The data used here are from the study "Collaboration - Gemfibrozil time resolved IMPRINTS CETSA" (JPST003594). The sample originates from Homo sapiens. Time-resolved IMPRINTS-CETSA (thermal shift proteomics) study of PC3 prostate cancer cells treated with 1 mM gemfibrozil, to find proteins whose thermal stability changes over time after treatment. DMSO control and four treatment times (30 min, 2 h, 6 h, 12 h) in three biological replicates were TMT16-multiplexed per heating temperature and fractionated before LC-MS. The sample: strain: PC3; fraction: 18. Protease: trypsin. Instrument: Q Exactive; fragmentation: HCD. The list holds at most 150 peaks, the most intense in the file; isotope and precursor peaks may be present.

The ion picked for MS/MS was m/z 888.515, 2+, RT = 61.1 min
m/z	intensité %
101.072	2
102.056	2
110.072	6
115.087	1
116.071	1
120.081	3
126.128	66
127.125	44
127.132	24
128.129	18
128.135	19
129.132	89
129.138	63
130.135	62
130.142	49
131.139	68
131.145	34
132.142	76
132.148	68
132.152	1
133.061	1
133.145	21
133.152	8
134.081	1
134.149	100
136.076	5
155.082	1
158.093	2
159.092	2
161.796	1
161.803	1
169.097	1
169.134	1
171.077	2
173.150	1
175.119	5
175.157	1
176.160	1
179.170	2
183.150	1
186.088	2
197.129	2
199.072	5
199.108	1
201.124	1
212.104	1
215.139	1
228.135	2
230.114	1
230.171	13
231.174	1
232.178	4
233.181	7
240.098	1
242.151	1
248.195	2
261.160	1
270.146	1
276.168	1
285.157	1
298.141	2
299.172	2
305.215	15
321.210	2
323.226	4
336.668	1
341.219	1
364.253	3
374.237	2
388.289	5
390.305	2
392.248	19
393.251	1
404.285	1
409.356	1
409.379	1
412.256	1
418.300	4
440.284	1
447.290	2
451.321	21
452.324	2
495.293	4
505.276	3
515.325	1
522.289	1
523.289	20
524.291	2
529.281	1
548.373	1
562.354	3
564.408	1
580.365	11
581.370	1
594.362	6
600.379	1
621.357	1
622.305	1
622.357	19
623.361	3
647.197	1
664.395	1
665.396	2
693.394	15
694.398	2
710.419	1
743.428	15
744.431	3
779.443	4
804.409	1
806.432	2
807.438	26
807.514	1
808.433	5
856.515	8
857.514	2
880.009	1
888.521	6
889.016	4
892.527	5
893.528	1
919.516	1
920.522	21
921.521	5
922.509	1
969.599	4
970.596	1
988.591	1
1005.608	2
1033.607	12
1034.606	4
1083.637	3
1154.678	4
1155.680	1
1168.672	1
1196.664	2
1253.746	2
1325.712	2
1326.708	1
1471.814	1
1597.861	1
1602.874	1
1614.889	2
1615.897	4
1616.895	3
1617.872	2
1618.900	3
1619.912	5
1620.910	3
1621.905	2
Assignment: [TMTpro]-SMVANLLYEK[TMTpro] (prob. 0.99)
Share of listed intensity explained: 87% | Bond coverage: 9 of 9 | Taxon: Homo sapiens | Cleavage: one end was not made by the enzyme | Order taken from the database: none
Explained peaks:
451.321: y1
580.365: y2
743.428: y3
856.515: y4
969.599: y5
1083.637: y6
1154.678: y7
1253.746: y8
392.248: b1
523.289: b2
622.357: b3
693.394: b4
807.438: b5
920.522: b6
1033.607: b7
1196.664: b8
1325.712: b9
562.354: y2-H2O
505.276: b2-H2O
364.253: a1
495.293: a2
594.362: a3
665.396: a4
779.443: a5
892.527: a6
1005.608: a7
1168.672: a8
880.009: precursor-NH3++
888.521: precursor++
158.093: internal-AN-CO
186.088: internal-AN
228.135: internal-NL
285.157: internal-VAN
299.172: internal-ANL
341.219: internal-NLL
412.256: internal-ANLL
102.056: immonium E
136.076: immonium Y
305.215: intact tag
126.128: tag reporter
127.125: tag reporter
127.132: tag reporter
128.129: tag reporter
128.135: tag reporter
129.132: tag reporter
129.138: tag reporter
130.135: tag reporter
130.142: tag reporter
131.139: tag reporter
131.145: tag reporter
132.142: tag reporter
132.148: tag reporter
132.152: tag reporter
133.145: tag reporter
133.152: tag reporter
134.149: tag reporter
393.251: b1 iso1
452.324: y1 iso1
524.291: b2 iso1
581.370: y2 iso1
623.361: b3 iso1
694.398: b4 iso1
744.431: y3 iso1
857.514: y4 iso1
889.016: precursor++ iso1
893.528: a6 iso1
921.521: b6 iso1
970.596: y5 iso1
1034.606: b7 iso1
1155.680: y7 iso1
1326.708: b9 iso1